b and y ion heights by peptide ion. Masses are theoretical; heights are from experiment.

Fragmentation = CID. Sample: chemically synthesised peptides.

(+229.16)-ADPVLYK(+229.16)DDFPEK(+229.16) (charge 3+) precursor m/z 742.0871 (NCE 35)
905.014 999 <y11²⁺>
416.234 579 <b2>
749.440 270 <y4>
680.897 160 <b8²⁺>
602.371 150 <y3>
750.411 130 <y8²⁺>
811.945 130 <b10²⁺>
864.466 120 <y5>
376.276 100 <y1>
924.993 70 <b12²⁺>
623.384 60 <b7²⁺>
962.527 60 <y12²⁺>
301.207 50 <b1>
725.440 50 <b5>
806.953 40 <y9²⁺>
979.493 40 <y6>
612.355 30 <b4>
668.879 30 <y7²⁺>
505.318 20 <y2>
888.503 20 <b6>

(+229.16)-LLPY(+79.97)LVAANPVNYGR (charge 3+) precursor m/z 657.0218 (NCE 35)
705.368 999 <y6>
819.411 528 <y7>
1008.573 415 <b6>
890.448 396 <y8>
909.505 396 <b5>
509.247 321 <y4>
481.246 264 <y9²⁺>
353.188 245 <y6²⁺>
608.315 207 <y5>
410.209 189 <y7²⁺>
796.421 170 <b4>
1079.610 170 <b7>
456.338 132 <b2>
961.485 132 <y9>
445.728 113 <y8²⁺>
587.322 113 <y11²⁺>
343.254 94 <b1>
395.204 94 <y3>
1264.690 94 <b9>
530.780 75 <y10²⁺>
708.837 75 <y12²⁺>
1150.647 75 <b8>
757.364 57 <y13²⁺>
553.391 38 <b3>
813.906 38 <y14²⁺>
304.661 19 <y5²⁺>
1060.553 19 <y10>

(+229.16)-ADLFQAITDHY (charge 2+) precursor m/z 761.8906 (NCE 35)
1204.641 999 <b9>
671.354 779 <b10²⁺>
988.567 729 <b7>
875.482 569 <b6>
1089.614 310 <b8>
319.140 290 <y2>
416.234 290 <b2>
535.215 290 <y4>
804.445 290 <b5>
648.299 190 <y5>
1107.547 190 <y9>
676.387 160 <b4>
301.207 120 <b1>
529.318 120 <b3>
434.167 110 <y3>
719.336 100 <y6>
994.463 60 <y8>
847.394 40 <y7>
1222.574 40 <y10>

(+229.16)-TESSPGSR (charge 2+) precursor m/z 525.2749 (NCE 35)
634.325 999 <b4>
460.260 779 <b2>
590.289 709 <y6>
503.257 539 <y5>
416.225 390 <y4>
875.431 390 <b7>
788.399 280 <b6>
719.332 270 <y7>
175.119 250 <y1>
331.218 200 <b1>
547.292 170 <b3>
262.151 50 <y2>
319.172 40 <y3>
208.616 20 <y4²⁺>

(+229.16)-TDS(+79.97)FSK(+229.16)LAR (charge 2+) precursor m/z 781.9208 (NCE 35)
446.245 999 <b2>
1117.597 699 <y7>
950.598 240 <y6>
694.865 110 <b8²⁺>
716.498 110 <y4>
760.312 110 <b4>
803.530 90 <y5>
559.302 80 <y7²⁺>
1388.723 70 <b8>
331.218 50 <b1>
359.240 40 <y3>
1317.686 40 <b7>
402.269 30 <y5²⁺>
616.816 30 <y8²⁺>
659.346 30 <b7²⁺>
1204.602 30 <b6>
246.156 20 <y2>
602.804 20 <b6²⁺>
475.803 10 <y6²⁺>
847.344 10 <b5>

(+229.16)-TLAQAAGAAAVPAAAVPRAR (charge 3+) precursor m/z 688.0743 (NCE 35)
669.415 999 <y6>
908.542 739 <y9>
454.775 500 <y9²⁺>
909.033 280 <b18²⁺>
643.398 190 <b4>
1154.673 160 <b11>
674.894 150 <y15²⁺>
866.502 150 <y19²⁺>
944.552 140 <b19²⁺>
1055.605 120 <b10>
504.309 100 <y10²⁺>
774.442 100 <y17²⁺>
809.960 100 <y18²⁺>
842.493 100 <b7>
785.472 90 <b6>
499.310 70 <y4>
714.435 70 <b5>
811.490 70 <y8>
515.339 60 <b3>
913.530 60 <b8>
598.378 50 <y5>
639.375 50 <y14²⁺>
710.413 50 <y16²⁺>
984.568 50 <b9>
331.218 40 <b1>
444.302 40 <b2>
539.828 40 <y11²⁺>
575.346 40 <y12²⁺>
610.865 40 <y13²⁺>
740.453 40 <y7>
1007.611 40 <y10>
1078.648 30 <y11>
402.257 20 <y3>
335.211 10 <y6²⁺>
1220.722 10 <y13>

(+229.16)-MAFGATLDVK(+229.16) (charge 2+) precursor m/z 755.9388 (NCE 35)
475.344 999 <y2>
1036.533 959 <b8>
703.455 739 <y4>
376.276 380 <y1>
932.561 320 <y7>
579.316 300 <b3>
1079.630 240 <y8>
432.248 200 <b2>
1135.602 200 <b9>
1150.667 200 <y9>
361.211 180 <b1>
707.375 180 <b5>
590.371 140 <y3>
804.503 140 <y5>
808.422 120 <b6>
636.338 100 <b4>
921.507 100 <b7>
875.540 80 <y6>
466.784 40 <y7²⁺>

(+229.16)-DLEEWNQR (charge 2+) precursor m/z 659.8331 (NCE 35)
716.366 999 <b4>
603.300 839 <y4>
587.324 639 <b3>
345.197 460 <b1>
732.342 400 <y5>
974.469 400 <y7>
902.446 270 <b5>
1016.489 210 <b6>
1144.547 180 <b7>
458.281 150 <b2>
861.385 150 <y6>
303.178 50 <y2>
366.675 40 <y5²⁺>
417.220 40 <y3>

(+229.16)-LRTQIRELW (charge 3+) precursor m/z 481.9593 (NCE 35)
551.312 999 <y8²⁺>
205.097 799 <y1>
603.325 799 <y4>
620.390 799 <b8²⁺>
250.181 399 <b2²⁺>
364.734 399 <b4²⁺>
421.276 399 <b5²⁺>
563.848 399 <b7²⁺>
716.409 399 <y5>
318.181 200 <y2>
343.254 200 <b1>
600.403 200 <b3>

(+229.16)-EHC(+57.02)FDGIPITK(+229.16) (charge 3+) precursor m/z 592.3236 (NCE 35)
544.755 999 <b7²⁺>
687.460 779 <y4>
344.234 719 <y4²⁺>
477.323 310 <y2>
560.334 260 <y8²⁺>
488.213 230 <b6²⁺>
1088.503 210 <b7>
649.824 80 <b9²⁺>
376.276 70 <y1>
459.702 50 <b5²⁺>
700.348 40 <b10²⁺>
496.272 20 <b2>
800.544 20 <y5>
857.566 20 <y6>
248.639 10 <b2²⁺>
400.776 10 <y5²⁺>
402.189 10 <b4²⁺>
708.879 10 <y10²⁺>

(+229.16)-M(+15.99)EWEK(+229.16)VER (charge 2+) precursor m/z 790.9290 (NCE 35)
760.488 999 <y4>
1406.739 410 <b7>
1075.610 350 <y6>
821.370 260 <b4>
506.248 160 <b2>
538.309 140 <y6²⁺>
703.873 130 <b7²⁺>
1204.652 120 <y7>
602.830 70 <y7²⁺>
377.206 50 <b1>
639.352 50 <b6²⁺>
403.230 40 <y3>
692.328 40 <b3>
889.530 40 <y5>
304.162 30 <y2>
1178.628 30 <b5>
1277.696 30 <b6>
380.748 10 <y4²⁺>

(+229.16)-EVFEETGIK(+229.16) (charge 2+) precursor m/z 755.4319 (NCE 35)
1052.583 999 <y7>
647.429 739 <y4>
359.213 669 <b1>
376.276 649 <y1>
734.392 649 <b4>
1151.651 639 <y8>
863.435 619 <b5>
458.281 589 <b2>
776.472 500 <y5>
1134.588 500 <b8>
905.514 470 <y6>
546.381 460 <y3>
605.350 400 <b3>
1021.504 370 <b7>
964.482 300 <b6>
489.360 130 <y2>

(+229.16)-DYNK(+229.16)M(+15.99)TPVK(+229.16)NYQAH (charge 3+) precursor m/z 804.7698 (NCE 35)
1129.116 999 <b13²⁺>
1093.598 526 <b12²⁺>
1034.556 368 <y13²⁺>
1185.658 333 <y8>
593.333 210 <y8²⁺>
614.326 210 <b6²⁺>
1088.605 193 <y7>
345.197 175 <b1>
1029.568 175 <b11²⁺>
490.284 140 <b4²⁺>
632.279 140 <y5>
717.374 140 <y10²⁺>
891.015 140 <b9²⁺>
948.037 140 <b10²⁺>
989.537 140 <y6>
563.802 105 <b5²⁺>
712.386 88 <b8²⁺>
518.236 70 <y4>
622.303 53 <b3>
896.003 53 <y11²⁺>
979.561 53 <b4>
1286.705 53 <y9>
495.272 35 <y6²⁺>
508.260 35 <b2>
953.024 35 <y12²⁺>
1227.644 35 <b6>
355.172 18 <y3>
643.856 18 <y9²⁺>
1126.597 18 <b5>

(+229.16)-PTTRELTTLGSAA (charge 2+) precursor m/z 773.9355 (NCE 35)
729.412 999 <b12²⁺>
693.893 969 <b11²⁺>
650.377 410 <b10²⁺>
685.419 300 <b4>
621.866 270 <b9²⁺>
565.324 130 <b8²⁺>
1299.747 80 <b10>
927.546 70 <b6>
514.801 60 <b7²⁺>
814.462 50 <b5>
1028.594 50 <b7>
1129.641 50 <b8>
1242.725 40 <b9>
529.318 30 <b3>
610.828 30 <y12²⁺>
620.325 30 <y7>
733.409 30 <y8>
1018.553 30 <y10>
1119.600 30 <y11>
248.124 20 <y3>
418.230 20 <y5>
428.271 20 <b2>
464.277 20 <b6²⁺>
1220.648 20 <y12>
1386.779 20 <b11>
519.277 10 <y6>
560.304 10 <y11²⁺>